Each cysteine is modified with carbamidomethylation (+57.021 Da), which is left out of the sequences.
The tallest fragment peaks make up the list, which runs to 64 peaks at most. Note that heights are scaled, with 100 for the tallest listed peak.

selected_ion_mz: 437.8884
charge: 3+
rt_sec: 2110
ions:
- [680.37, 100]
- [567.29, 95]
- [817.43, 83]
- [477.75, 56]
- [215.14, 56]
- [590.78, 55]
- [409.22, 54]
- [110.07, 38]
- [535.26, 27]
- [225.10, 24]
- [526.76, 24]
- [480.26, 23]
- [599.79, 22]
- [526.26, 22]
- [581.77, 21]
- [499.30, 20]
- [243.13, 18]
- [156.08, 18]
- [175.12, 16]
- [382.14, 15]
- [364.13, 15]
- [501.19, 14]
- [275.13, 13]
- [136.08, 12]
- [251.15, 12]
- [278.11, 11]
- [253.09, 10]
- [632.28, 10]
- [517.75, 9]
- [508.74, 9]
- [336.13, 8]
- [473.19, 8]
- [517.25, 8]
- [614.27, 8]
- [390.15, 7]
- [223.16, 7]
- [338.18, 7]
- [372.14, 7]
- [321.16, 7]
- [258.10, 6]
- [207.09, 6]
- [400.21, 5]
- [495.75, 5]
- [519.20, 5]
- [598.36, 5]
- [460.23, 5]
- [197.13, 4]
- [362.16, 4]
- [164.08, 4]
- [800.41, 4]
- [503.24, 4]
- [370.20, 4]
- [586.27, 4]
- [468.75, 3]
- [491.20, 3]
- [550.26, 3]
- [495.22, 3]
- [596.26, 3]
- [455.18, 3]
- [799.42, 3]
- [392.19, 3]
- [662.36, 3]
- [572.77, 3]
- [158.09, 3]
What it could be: {"LEN(deam)HHLSAAYR": 0.99}
PTMs: deamidation on N3
Formula: C57H86N18O18
Matched intensity: 82%
Organism: Homo sapiens
Order taken from the database: none
Fragment ions: {"y1 +R": 175.12, "y2 +Y": 338.18, "y3 +A": 409.22, "y4 +A": 480.26, "y5 +S": 567.29, "y6 +L": 680.37, "y7 +H": 817.43, "y8(2+) +H": 477.75, "y9(2+) +N(deam)": 535.26, "y10(2+) +E": 599.79, "b2 +LE": 243.13, "b4 +N(deam)H": 495.22, "b5 +H": 632.28, "y1-NH3": 158.09, "y2-NH3": 321.16, "y3-NH3": 392.19, "y5-NH3": 550.26, "y6-H2O": 662.36, "y7-H2O": 799.42, "y7-H2O(2+)": 400.21, "y8-H2O(2+)": 468.75, "y9-H2O(2+)": 526.26, "y10-H2O(2+)": 590.78, "b5-H2O": 614.27, "a2": 215.14, "internal HL-CO": 223.16, "internal N(deam)H-CO": 225.10, "internal HL": 251.15, "internal N(deam)H": 253.09, "internal HH": 275.13, "internal EN(deam)H-H2O": 364.13, "internal EN(deam)H": 382.14, "internal N(deam)HH": 390.15, "internal N(deam)HHL": 503.24, "internal EN(deam)HH": 519.20, "immonium H": 110.07, "immonium Y": 136.08, "y9-H2O(2+)+i": 526.76}

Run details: The sample material stems from Homo sapiens. These are HCD spectra.